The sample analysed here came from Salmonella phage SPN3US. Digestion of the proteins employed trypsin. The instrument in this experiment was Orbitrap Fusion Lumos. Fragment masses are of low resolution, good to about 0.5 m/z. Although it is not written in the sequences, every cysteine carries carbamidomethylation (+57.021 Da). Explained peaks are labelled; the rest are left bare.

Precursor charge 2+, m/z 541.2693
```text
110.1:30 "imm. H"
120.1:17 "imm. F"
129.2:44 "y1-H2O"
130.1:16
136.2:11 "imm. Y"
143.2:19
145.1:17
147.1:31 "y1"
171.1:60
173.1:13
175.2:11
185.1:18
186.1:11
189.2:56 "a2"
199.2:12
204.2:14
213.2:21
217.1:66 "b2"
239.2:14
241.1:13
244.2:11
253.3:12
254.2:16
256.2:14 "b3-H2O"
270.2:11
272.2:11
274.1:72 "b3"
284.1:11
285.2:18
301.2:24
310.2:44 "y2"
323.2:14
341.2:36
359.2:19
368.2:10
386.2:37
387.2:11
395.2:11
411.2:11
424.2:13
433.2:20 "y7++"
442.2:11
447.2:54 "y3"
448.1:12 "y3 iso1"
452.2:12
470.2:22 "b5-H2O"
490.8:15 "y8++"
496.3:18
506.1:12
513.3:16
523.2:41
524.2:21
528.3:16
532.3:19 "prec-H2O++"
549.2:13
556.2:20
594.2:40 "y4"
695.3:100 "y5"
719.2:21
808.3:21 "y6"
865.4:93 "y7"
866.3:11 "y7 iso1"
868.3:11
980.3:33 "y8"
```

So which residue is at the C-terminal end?
K, that is, lysine.

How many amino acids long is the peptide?
Its length is 9 residues.

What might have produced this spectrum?
TDGLTFHYK
Match confidence: 99%
Could also be: none in contention

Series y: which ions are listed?
y1, y2, y3, y4, y5, y6, y7 and y8.

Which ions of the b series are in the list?
b2 and b3.

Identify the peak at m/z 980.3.
You are looking at y8 at m/z 980.3, which corresponds to the last 8 residues (DGLTFHYK), charge 1+.